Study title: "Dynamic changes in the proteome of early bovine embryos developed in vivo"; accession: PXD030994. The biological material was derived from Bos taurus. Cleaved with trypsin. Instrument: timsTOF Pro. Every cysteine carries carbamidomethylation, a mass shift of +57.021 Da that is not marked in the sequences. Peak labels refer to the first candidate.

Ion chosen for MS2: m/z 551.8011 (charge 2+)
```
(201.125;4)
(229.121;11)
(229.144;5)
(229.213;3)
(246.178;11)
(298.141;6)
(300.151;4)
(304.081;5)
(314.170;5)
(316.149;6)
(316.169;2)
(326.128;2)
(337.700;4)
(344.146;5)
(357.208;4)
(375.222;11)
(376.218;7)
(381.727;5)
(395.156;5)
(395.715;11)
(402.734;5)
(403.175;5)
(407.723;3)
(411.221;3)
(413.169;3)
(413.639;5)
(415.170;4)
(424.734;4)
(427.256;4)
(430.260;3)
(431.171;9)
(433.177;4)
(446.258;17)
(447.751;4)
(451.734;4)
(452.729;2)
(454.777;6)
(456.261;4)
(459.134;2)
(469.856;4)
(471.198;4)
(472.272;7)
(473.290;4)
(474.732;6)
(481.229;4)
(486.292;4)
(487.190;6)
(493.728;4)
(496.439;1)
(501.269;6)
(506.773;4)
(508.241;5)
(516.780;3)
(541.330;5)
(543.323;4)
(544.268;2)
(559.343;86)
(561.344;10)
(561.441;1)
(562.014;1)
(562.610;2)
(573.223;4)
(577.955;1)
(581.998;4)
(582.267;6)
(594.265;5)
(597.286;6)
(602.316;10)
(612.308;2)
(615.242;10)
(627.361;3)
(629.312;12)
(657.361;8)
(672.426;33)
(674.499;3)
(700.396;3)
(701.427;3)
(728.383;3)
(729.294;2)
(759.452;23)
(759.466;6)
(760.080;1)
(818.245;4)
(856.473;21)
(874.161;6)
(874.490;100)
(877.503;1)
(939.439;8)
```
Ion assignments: [(246.18, "y2 +VK"), (375.22, "y3 +E"), (446.26, "y4 +A"), (559.34, "y5 +I"), (672.43, "y6 +I"), (759.47, "y7 +S"), (874.49, "y8 +D"), (229.12, "b2 +DL"), (344.15, "b3 +D"), (431.17, "b4 +S"), (544.27, "b5 +I"), (728.38, "b7 +IA"), (357.21, "y3-H2O"), (541.33, "y5-H2O"), (856.47, "y8-H2O"), (413.17, "b4-H2O"), (201.13, "a2"), (316.15, "a3"), (314.17, "int. IAE"), (427.26, "int. IIAE")]
Ranked matches:
1. DLDSIIAEVK 0.99
PTMs: none
Elemental formula: C48H83N11O18
Monoisotopic mass: 1101.5918 Da
Intensity explained: 52%
Cleavages seen: 7 of 9
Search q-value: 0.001
Precursor neutral mass: 1101.588 Da
Order taken from the database: D1-L2, V9-K10